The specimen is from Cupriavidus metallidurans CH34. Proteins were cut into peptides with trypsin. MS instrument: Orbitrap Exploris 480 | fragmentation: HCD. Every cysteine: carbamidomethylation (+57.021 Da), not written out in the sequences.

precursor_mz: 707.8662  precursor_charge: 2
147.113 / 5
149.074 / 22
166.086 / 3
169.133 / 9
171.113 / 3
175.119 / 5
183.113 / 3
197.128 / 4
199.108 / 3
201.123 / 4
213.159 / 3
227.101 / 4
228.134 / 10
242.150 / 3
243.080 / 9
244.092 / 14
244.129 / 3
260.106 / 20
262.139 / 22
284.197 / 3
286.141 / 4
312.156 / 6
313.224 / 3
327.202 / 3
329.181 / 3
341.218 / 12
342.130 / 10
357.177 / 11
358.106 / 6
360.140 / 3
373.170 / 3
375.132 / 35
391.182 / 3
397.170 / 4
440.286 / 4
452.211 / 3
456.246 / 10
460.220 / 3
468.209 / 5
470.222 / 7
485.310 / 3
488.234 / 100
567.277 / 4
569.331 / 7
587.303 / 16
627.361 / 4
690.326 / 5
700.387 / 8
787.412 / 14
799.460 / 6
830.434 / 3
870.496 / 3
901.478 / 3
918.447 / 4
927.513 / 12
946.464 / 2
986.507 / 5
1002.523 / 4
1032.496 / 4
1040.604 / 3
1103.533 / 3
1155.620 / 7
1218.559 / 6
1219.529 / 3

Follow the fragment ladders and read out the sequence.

Precursor record: m/z 707.8662 | charge 2+ | neutral mass 1413.718 Da.

With water plus a proton (19.018) as the starting point, the y ladder from the C-terminus reads:
y1 147.113: +128.095 = K
y2 262.139: +115.026 = D
y3 391.182: +129.043 = E
y4 488.234: +97.052 = P
y5 587.303: +99.069 = V
y6 700.387: +113.084 = L/I
y7 799.460: +99.073 = V
y8 870.496: +71.036 = A
y10 1040.604: +170.108 = possibly A + V, or G + L/I
y11 1155.620: +115.016 = D
The last y ion falls 259.11 short of MH+, which corresponds to possibly C(+57.02) + V, or M + Q

The b series is read from the N-terminus and starts from a proton (1.007):
b2 260.106: +259.099 = possibly C(+57.02) + V, or M + Q
b3 375.132: +115.026 = D

The steps fix [259.099 Da]D[170.108 Da]AVLVPEDK, where a mass stands for residues that they leave open. I and L are not distinguished.

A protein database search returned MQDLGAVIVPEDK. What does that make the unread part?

259.099 = MQ (calculated 259.099)
170.108 = LG (calculated 170.106)
The whole peptide comes to 1413.717 Da, against 1413.718 measured.

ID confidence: 0.99
Ion assignments: 147.113: y1 | 169.133: internal VP-CO | 171.113: internal LG | 197.128: internal VP | 199.108: internal PE-CO | 213.159: internal VI | 227.101: internal PE | 228.134: internal GAV | 242.150: internal LGA | 243.080: b2-NH3 | 244.092: internal QD | 244.129: y2-H2O | 260.106: b2 | 262.139: y2 | 284.197: internal AVI | 286.141: internal DLG | 341.218: internal LGAV | 342.130: internal PED | 357.177: internal QDL | 358.106: b3-NH3 | 373.170: y3-H2O | 375.132: b3 | 391.182: y3 | 470.222: y4-H2O | 488.234: y4 | 587.303: y5 | 700.387: y6 | 799.460: y7 | 870.496: y8 | 1040.604: y10 | 1155.620: y11